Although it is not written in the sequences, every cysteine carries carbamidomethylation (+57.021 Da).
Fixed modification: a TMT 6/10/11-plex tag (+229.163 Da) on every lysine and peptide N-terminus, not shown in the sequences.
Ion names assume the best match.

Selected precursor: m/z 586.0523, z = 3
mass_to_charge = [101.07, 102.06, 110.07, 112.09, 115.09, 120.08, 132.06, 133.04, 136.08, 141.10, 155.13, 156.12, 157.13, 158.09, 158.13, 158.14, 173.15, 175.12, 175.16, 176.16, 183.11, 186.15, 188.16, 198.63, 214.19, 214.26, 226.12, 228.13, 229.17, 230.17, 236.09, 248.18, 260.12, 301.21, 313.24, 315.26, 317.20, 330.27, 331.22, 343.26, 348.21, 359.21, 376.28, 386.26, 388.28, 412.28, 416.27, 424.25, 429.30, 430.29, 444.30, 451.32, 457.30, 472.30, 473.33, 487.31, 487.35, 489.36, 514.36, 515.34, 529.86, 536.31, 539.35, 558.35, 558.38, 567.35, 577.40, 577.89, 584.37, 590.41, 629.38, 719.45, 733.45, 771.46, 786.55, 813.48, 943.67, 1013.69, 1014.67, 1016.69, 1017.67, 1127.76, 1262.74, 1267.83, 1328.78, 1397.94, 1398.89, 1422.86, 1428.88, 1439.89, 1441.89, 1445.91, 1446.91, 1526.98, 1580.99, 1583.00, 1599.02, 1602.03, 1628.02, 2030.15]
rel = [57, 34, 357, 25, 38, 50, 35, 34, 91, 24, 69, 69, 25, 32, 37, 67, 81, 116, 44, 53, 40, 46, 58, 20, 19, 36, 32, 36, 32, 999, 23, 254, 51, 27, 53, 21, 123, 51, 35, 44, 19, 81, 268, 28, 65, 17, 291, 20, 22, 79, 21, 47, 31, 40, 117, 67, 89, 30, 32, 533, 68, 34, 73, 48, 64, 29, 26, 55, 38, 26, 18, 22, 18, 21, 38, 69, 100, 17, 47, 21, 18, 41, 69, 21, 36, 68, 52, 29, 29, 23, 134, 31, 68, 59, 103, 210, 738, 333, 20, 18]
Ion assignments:
- 230.17: tag ion
- 376.28: y1
- 943.67: y4
- 359.21: b1
- 813.48: b5
- 1397.94: y8
- 558.35: a3
- 472.30: b2
- 331.22: a1
- 102.06: imm. E
- 577.40: y6-NH3 2+
- 112.09: imm. R-NH3
- 444.30: a2
- 1267.83: y7-NH3
Likeliest peptide: EINARPIKK [90%]
PTMs: only the fixed ones
Theoretical neutral mass: 1755.1339 Da
Mass error: +0.7 ppm
Intensity explained: 22%
Protein match: pre-rRNA 2'-O-ribose RNA methyltransferase FTSJ3 (FTSJ3, Q8IY81)
Position in protein: 733-741

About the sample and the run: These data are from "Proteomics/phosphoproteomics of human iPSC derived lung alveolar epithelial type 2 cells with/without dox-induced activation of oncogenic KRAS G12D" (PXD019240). Source species: Homo sapiens. The sample: strain: iPSC line with NKX2-1 GFP and SFTPC tdTomato reporters; material: iPSC-derived alveolar epithelial type 2 cells; genotype: doxycycline-inducible KRAS G12D in AAVS1; extract: whole proteome; tmt mix: doxycycline vs vehicle. Digestion of the proteins employed trypsin. What were the spectra measured on? Q Exactive HF-X. Fragment peaks have been charge-reduced to 1+ wherever their charge could be determined.